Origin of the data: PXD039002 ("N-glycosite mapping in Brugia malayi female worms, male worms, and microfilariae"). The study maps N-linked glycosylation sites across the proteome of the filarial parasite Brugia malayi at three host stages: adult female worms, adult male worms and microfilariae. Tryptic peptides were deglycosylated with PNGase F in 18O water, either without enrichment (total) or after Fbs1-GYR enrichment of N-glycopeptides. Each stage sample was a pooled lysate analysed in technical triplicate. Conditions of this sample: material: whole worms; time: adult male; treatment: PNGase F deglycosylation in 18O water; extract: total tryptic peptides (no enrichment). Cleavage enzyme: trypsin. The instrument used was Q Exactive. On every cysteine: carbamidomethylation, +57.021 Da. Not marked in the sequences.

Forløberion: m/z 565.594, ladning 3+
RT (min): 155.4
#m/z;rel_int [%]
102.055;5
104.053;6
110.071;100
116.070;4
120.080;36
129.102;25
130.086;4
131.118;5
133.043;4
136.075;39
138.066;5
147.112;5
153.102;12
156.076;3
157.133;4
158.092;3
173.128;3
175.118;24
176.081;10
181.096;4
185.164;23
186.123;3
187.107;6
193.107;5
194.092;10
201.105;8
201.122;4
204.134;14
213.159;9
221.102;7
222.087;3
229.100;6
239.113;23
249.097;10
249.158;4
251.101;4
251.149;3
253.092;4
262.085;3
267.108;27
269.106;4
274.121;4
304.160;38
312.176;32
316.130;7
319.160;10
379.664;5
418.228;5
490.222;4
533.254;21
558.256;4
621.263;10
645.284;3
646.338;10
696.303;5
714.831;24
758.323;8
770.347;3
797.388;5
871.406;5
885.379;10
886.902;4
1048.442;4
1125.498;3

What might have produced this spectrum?
- HEPMSLELHMADER	0.99

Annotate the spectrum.
| m/z | ion |
|---|---|
| 102.055 | imm E |
| 104.053 | imm M |
| 110.071 | imm H |
| 158.092 | y1-NH3 |
| 173.128 | int. SL-CO |
| 175.118 | y1 |
| 201.105 | int. PM-CO |
| 201.122 | int. SL |
| 229.100 | int. PM |
| 239.113 | a2 |
| 249.097 | b2-H2O |
| 251.149 | int. LH |
| 267.108 | b2 |
| 269.106 | int. HM |
| 304.160 | y2 |
| 316.130 | int. PMS |
| 379.664 | y6(2+) |
| 490.222 | y4 |
| 558.256 | int. PMSLE |
| 621.263 | y5 |
| 696.303 | b12(2+) |
| 714.831 | y12(2+) |
| 758.323 | y6 |
| 770.347 | y13-H2O(2+) |
| 871.406 | y7 |